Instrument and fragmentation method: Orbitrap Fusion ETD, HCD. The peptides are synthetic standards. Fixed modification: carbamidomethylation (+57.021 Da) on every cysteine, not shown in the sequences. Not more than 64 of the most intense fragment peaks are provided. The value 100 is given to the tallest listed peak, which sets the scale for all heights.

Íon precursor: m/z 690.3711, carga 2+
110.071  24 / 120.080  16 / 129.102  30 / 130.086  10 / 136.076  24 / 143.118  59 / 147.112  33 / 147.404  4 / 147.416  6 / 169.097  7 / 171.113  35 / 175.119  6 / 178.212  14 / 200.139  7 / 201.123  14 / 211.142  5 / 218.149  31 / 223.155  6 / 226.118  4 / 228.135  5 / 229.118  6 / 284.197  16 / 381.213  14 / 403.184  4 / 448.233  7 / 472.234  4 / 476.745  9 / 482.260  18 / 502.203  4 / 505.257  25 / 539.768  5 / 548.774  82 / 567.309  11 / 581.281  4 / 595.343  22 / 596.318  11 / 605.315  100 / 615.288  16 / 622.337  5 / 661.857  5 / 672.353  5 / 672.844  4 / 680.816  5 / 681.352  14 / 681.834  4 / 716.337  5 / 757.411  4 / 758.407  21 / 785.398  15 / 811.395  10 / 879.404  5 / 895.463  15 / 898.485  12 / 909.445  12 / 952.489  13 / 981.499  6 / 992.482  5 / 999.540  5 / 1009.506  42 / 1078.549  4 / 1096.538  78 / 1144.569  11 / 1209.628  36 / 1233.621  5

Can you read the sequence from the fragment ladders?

Precursor at m/z 690.3711 and 2+, hence neutral mass 1378.728 Da.

The y series goes from the C-terminus, and its starting value is water plus a proton (19.018):
y1 147.112: +128.094 = K
y2 218.149: +71.037 = A
y3 381.213: +163.064 = Y
y4 482.260: +101.047 = T
y5 595.343: +113.083 = L/I
y6 758.407: +163.064 = Y
y7 895.463: +137.056 = H
y8 952.489: +57.026 = G
y9 1009.506: +57.017 = G
y10 1096.538: +87.032 = S
y11 1209.628: +113.090 = L/I
The last y ion falls 170.11 short of MH+, which corresponds to a gap, perhaps A + V, or G + L/I

b ladder, read from the N-terminal end, beginning with a proton (1.007):
b2 171.113: +170.106 = a gap, perhaps A + V, or G + L/I
b3 284.197: +113.084 = L/I
b ion 622.337: +338.140 = a gap of unknown composition
b ion 785.398: +163.061 = Y
b ion 898.485: +113.087 = L/I
b ion 1233.621: +335.136 = a gap of unknown composition
What remains between the final b ion and the whole peptide (MH+, less water)? 128.10 = K

These singly charged ions give only part of the sequence: [gap 170.106]LSGGHYLTYAK. L stands for leucine or isoleucine, which have the same mass.

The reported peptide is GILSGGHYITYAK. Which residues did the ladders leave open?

170.106: GI, 170.106 by calculation
Total: 1378.725 Da calculated, 1378.728 Da from the precursor.

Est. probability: 99%
Ions assigned: immonium H (110.07); y1-H2O (129.10); y1-NH3 (130.09); immonium Y (136.08); a2 (143.12); y1 (147.11); b2 (171.11); y2-H2O (200.14); y2-NH3 (201.12); y2 (218.15); b3 (284.20); y3 (381.21); y7++ (448.23); y8++ (476.75); y4 (482.26); y9++ (505.26); y10-H2O++ (539.77); y10++ (548.77); y5 (595.34); y11++ (605.32); b7 (622.34); y12++ (661.86); y6 (758.41); b8 (785.40); y7 (895.46); b9 (898.49); y8 (952.49); y9-NH3 (992.48); y9 (1009.51); y10 (1096.54); b11-H2O (1144.57); y11 (1209.63); b12 (1233.62)